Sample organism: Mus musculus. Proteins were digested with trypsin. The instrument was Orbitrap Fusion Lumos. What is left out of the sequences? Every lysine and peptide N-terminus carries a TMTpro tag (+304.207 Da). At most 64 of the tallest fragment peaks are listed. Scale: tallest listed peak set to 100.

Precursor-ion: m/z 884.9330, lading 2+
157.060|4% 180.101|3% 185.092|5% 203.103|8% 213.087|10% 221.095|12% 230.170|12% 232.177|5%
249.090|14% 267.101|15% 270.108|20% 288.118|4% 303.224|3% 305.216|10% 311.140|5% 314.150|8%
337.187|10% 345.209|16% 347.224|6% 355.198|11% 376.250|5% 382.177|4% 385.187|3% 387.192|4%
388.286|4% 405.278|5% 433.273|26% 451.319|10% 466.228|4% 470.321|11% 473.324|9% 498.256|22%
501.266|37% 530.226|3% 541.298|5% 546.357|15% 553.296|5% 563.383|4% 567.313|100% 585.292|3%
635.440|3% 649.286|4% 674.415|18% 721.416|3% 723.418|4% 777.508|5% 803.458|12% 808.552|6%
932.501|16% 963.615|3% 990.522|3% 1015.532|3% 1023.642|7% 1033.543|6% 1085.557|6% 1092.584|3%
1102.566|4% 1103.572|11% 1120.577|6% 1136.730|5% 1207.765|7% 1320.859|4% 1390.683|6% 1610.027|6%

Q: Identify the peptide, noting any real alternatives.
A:
1) QLQEETSPDGIM(+15.99)T - 0.99

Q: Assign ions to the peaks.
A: 203.103 -> y2-CH4SO, 249.090 -> y2-H2O, 267.101 -> y2, 270.108 -> int(PDG), 305.216 -> intact tag, 405.278 -> a1, 433.273 -> b1, 530.226 -> int(PDGIM(+15.99)), 546.357 -> b2, 585.292 -> y6-CH4SO, 649.286 -> y6, 674.415 -> b3, 803.458 -> b4, 932.501 -> b5, 1015.532 -> b6-H2O, 1033.543 -> b6, 1092.584 -> a7, 1102.566 -> b7-H2O, 1120.577 -> b7

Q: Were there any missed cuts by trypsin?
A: None present.

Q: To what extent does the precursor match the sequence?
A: The m/z should be 884.9333 in theory, so the error is -0.4 ppm.